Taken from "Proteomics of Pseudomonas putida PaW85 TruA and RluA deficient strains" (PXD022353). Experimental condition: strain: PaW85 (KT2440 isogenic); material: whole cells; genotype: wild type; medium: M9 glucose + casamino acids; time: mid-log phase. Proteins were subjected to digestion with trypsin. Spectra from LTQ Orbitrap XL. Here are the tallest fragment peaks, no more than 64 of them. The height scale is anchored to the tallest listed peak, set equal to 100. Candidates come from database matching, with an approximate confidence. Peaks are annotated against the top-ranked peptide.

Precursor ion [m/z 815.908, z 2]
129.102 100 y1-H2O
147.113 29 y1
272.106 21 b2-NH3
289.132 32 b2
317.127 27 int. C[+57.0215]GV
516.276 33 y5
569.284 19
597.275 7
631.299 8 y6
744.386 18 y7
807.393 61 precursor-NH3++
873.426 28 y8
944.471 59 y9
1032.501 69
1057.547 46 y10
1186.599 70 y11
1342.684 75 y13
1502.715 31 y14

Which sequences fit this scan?
KC[+57.0215]GVELAEIDQSGPK (0.99)